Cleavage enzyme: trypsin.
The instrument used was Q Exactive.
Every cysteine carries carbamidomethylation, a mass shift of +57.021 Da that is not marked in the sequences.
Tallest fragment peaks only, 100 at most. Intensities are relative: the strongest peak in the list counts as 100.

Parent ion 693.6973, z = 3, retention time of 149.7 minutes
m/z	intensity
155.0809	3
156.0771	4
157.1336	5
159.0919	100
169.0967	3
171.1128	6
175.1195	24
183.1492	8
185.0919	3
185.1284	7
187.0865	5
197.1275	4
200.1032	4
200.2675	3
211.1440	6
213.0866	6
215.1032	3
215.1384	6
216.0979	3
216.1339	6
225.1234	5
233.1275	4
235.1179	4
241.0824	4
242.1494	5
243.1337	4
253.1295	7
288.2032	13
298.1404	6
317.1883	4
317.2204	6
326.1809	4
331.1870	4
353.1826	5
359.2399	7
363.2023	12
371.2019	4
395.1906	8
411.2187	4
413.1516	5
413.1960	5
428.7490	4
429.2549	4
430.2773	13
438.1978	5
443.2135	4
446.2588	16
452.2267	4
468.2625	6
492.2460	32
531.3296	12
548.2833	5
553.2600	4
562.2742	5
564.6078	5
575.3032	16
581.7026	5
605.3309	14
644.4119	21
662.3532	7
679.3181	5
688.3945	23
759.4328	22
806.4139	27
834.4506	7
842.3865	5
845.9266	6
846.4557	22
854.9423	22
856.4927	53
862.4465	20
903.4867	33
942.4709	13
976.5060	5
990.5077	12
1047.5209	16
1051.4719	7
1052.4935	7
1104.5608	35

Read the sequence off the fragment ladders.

Charge 3+ and m/z 693.6973 put the neutral mass of the precursor at 2078.070 Da.

y series | from C-terminus | start H2O + H+ (19.018):
y 317.2204: +298.2026 = a gap (residues unknown)
y 446.2588: +129.0384 = E
y 575.3032: +129.0444 = E
y 688.3945: +113.0913 = L/I
y 759.4328: +71.0383 = A
y 846.4557: +87.0229 = S
y 903.4867: +57.0310 = G
y 990.5077: +87.0210 = S
y 1047.5209: +57.0132 = G
y 1104.5608: +57.0399 = G
Whole peptide (MH+) minus the last y ion: 974.52 = a gap (residues unknown)

b ladder from the N-terminus, baseline proton = 1.007:
b2 185.1284: +184.1211 = tentatively A + L/I, order unknown
b3 371.2019: +186.0735 = W
b4 468.2625: +97.0606 = P
b6 662.3532: +194.0907 = tentatively G + H, or P + P, order unknown
b8 862.4465: +200.0933 = tentatively A + E, order unknown

b 862.4465 plus y 1104.5608 differs from the neutral mass plus two protons by 113.08 = L/I

These singly charged ions give only part of the sequence: (184.1211 Da)WP(194.0907 Da)(200.0933 Da)LGGSGSALEE(298.2026 Da). Leu and Ile weigh the same, so both are written L.

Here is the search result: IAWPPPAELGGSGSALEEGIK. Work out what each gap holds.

IA weighs 184.121, for the gap of 184.1211.
PP weighs 194.106, for the gap of 194.0907.
AE weighs 200.080, for the gap of 200.0933.
GIK weighs 298.200, for the gap of 298.2026.
Its calculated mass is 2078.068 Da, and the precursor gives 2078.070.

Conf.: confident
Peak identities:
- 159.09: imm. W
- 1104.56: y12
- 903.49: y9
- 492.25: int. PPPAE
- 806.41: y17(2+)
- 688.39: y6
- 759.43: y7
- 846.46: y8
- 854.94: y18(2+)
- 862.45: b8
- 575.30: y5
- 1047.52: y11
- 446.26: y4
- 605.33: int. PPPAEL
- 990.51: y10
- 363.20: int. PPPA
- 395.19: int. PPAE
- 185.13: b2
- 662.35: b6
- 834.45: a8
- 298.14: int. PAE
- 468.26: b4
- 317.22: y3
- 171.11: int. LG
- 845.93: y18-H2O(2+)
- 215.14: int. EL-CO
- 225.12: int. EL-H2O
- 157.13: a2
- 443.21: int. ALEE
- 452.23: int. AWPP
- 371.20: b3
- 243.13: int. EL
- 216.10: int. GSA
- 169.10: int. PA